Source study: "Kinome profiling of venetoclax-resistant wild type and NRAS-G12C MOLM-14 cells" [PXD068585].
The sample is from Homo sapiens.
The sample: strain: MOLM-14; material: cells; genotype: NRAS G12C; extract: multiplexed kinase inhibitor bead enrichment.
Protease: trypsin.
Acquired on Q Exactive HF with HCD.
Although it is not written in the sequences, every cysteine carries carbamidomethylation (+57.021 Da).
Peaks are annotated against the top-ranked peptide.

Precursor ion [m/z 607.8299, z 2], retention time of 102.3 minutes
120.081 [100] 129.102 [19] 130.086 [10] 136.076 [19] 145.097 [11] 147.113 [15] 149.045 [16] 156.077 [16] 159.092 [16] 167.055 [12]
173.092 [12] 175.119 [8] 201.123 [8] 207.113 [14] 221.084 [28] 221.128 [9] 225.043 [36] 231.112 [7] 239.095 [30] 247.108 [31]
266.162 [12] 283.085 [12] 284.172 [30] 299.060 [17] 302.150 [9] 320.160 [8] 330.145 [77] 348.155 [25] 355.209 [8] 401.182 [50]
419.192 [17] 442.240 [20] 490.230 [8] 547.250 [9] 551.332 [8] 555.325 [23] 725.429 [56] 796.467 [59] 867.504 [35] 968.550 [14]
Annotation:
y1+ +K	147.11
y2+ +H	284.17
y3+ +A	355.21
y4+ +S	442.24
y5+ +L	555.33
y7+ +GI	725.43
y8+ +A	796.47
y9+ +A	867.50
y10+ +T	968.55
b2+ +[+42.0106]-GF	247.11
b3+ +T	348.16
b4+ +A	419.19
b5+ +A	490.23
b6+ +G	547.25
y1-H2O+	129.10
y1-NH3+	130.09
y2-H2O+	266.16
b3-H2O+	330.15
b4-H2O+	401.18
a3+	320.16
internal TA-CO	145.10
internal TA	173.09
internal LS	201.12
immonium F	120.08
Top candidate: [+42.0106]-GFTAAGILSAHK
ID confidence: 0.90
Other possibilities: none
Mods: acetylation on the N-terminus | Elemental formula: C55H87N15O16 | Theoretical neutral mass: 1213.6455 Da | Intensity explained: 72% | Cleavages seen: 10 of 11 | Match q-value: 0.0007 | Stretches of unproven order: G1-F2